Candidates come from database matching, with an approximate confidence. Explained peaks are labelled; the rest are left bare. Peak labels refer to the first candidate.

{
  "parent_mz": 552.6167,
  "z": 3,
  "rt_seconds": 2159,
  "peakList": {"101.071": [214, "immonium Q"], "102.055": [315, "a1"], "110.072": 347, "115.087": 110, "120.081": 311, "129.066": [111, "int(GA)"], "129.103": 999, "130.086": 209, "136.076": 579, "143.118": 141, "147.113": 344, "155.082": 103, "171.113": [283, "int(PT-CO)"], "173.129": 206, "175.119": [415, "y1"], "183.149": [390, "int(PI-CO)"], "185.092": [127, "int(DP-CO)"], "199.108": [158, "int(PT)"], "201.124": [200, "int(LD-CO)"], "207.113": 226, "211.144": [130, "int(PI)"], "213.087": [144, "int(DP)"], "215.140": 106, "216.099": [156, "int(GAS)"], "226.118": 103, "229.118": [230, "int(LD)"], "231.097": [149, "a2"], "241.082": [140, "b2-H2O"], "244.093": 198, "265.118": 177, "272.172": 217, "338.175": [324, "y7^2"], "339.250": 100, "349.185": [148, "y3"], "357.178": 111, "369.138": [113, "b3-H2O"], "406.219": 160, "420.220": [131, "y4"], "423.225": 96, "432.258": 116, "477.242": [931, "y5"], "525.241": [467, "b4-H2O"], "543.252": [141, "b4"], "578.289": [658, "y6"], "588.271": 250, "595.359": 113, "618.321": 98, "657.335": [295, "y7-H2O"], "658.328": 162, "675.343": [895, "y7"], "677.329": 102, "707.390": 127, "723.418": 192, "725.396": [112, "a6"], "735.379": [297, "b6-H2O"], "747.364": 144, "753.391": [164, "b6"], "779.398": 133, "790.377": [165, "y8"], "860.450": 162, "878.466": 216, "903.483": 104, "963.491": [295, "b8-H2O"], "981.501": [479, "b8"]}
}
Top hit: EEQRPILDPTGASSR (0.99)
Modified residues: none | Molecular formula: C68H114N22O26 | Calculated mass: 1654.8275 Da | Precursor mass error: +0.5 ppm | Matched intensity: 56% | Backbone bonds with an ion: 9 of 14 | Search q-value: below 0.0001 | Order not shown by the fragments: E1-R4, P5-I6

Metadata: The sample originates from Drosophila melanogaster. The digest was prepared with trypsin. Fragment spectra were generated by HCD and measured on Q Exactive.